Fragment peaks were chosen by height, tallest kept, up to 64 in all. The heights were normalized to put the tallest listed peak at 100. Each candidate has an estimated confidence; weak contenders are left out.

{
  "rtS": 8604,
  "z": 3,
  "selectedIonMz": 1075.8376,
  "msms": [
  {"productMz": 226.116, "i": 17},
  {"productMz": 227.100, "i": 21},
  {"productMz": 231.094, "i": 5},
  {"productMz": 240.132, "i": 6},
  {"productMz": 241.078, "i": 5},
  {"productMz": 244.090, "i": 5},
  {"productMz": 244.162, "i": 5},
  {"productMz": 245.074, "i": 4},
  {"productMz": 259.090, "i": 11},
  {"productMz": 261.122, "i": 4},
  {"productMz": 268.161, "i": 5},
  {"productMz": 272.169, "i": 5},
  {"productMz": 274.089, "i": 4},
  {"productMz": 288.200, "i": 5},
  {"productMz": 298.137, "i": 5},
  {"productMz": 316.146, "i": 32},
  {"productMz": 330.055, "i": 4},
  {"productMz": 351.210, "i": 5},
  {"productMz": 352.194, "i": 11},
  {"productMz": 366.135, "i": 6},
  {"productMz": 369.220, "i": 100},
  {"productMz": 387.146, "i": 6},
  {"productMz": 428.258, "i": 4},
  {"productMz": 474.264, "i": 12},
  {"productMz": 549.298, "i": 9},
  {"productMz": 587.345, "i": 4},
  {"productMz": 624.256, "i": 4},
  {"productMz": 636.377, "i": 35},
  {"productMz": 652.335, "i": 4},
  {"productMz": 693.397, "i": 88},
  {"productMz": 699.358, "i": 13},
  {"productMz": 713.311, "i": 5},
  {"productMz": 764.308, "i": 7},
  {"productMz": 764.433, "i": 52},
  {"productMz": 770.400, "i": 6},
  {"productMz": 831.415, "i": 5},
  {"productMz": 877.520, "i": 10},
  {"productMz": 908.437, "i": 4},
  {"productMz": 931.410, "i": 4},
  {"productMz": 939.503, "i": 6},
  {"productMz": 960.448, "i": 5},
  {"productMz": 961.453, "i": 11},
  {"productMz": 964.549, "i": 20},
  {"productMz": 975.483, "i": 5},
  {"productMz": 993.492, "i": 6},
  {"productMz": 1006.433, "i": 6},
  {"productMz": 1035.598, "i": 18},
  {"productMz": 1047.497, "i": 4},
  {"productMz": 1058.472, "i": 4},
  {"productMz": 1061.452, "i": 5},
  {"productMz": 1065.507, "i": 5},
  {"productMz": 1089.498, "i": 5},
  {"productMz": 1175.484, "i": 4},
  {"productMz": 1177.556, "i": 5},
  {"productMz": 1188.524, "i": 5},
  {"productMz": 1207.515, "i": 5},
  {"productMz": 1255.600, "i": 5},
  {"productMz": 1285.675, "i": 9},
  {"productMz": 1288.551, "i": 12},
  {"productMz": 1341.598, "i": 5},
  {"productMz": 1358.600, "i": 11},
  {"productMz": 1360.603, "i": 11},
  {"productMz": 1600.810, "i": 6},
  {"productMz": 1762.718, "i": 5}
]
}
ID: ETSSPAS[Phospho]PQNLQSDTPAFSYASLAGPAVPPR via the M+2 peak
Probability: 35%
Other possibilities: ETSS[Phospho]PASPQNLQSDTPAFSYASLAGPAVPPR via the M+2 peak (35%); ETS[Phospho]SPASPQNLQSDTPAFSYASLAGPAVPPR via the M+2 peak (10%); another sequence or form (20%)
Ion assignments for the first candidate:
- int(PQ), 226.116
- b2, 231.094
- int(PAV), 268.161
- y2, 272.169
- y3-H2O, 351.210
- y3-NH3, 352.194
- y3, 369.220
- b4-H2O, 387.146
- y10-NH3^2+, 474.264
- y6, 636.377
- y7, 693.397
- y8, 764.433
- y9, 877.520
- y10, 964.549
- y13, 1285.675

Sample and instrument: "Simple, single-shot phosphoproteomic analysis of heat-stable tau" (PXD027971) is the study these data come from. Organisms in this study: Macaca mulatta and Rattus norvegicus. Proteolytic enzyme: trypsin. Note that the instrument was Q Exactive.